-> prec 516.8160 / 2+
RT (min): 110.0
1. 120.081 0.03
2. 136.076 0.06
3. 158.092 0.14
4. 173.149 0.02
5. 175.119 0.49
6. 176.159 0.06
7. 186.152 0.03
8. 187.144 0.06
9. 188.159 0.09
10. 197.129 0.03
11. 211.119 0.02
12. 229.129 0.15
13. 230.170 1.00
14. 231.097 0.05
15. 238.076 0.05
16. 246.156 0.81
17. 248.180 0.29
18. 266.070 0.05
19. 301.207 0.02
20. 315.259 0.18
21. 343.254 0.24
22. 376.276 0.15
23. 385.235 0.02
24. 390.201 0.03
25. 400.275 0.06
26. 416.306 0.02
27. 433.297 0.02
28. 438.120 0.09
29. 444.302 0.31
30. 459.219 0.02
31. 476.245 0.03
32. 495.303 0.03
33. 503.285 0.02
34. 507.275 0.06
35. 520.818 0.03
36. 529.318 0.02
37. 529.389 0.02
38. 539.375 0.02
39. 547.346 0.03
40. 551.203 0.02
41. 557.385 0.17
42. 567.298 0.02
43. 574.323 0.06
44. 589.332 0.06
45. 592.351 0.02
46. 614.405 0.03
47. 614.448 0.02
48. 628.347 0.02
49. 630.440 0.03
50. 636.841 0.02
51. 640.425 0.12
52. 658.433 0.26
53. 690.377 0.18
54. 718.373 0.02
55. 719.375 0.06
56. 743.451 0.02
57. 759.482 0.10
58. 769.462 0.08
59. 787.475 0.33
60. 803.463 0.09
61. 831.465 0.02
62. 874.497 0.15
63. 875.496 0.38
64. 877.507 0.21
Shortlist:
* (tmt)-ITITEAR [0.60]
* (tmt)-LTLTEAR [0.35]
The I/L forms fit the peaks equally well.
Labelled peaks, taking the likeliest candidate: 230.170 is whole tag, 246.156 is y2, 175.119 is y1, 787.475 is b5, 444.302 is b2, 658.433 is b4, 343.254 is b1, 315.259 is a1, 690.377 is y6, 557.385 is b3, 229.129 is y2-NH3, 158.092 is y1-NH3, 640.425 is b4-H2O, 759.482 is a5, 769.462 is b5-H2O, 589.332 is y5, 231.097 is int(TE), 630.440 is a4, 476.245 is y4, 459.219 is y4-NH3, 529.389 is a3, 416.306 is a2, 539.375 is b3-H2O

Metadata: Species of origin: Homo sapiens. Proteins were digested with trypsin. Acquisition: HCD on Q Exactive.